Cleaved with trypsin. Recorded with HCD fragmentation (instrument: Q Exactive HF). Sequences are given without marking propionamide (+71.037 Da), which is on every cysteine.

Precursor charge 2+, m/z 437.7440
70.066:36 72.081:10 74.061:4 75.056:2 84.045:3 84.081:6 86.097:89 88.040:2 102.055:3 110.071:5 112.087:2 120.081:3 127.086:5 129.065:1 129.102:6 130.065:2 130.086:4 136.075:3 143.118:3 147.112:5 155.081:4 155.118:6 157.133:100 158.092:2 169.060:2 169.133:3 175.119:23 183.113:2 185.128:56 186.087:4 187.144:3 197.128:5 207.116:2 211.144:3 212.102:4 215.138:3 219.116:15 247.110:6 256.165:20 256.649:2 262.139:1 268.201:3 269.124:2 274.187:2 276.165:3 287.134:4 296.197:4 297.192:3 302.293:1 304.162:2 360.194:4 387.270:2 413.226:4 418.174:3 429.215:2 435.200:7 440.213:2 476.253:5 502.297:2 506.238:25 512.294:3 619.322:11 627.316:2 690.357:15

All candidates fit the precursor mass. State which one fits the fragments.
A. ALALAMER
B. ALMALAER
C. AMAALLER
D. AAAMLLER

A (ALALAMER).

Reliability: 99%
Peak identities: 84.045 -> immonium E-H2O | 86.097 -> immonium L/I | 102.055 -> immonium E | 112.087 -> immonium R-NH3 | 157.133 -> a2 | 158.092 -> y1-NH3 | 175.119 -> y1 | 185.128 -> b2 | 256.165 -> b3 | 287.134 -> y2-NH3 | 304.162 -> y2 | 418.174 -> y3-NH3 | 435.200 -> y3 | 506.238 -> y4 | 619.322 -> y5 | 690.357 -> y6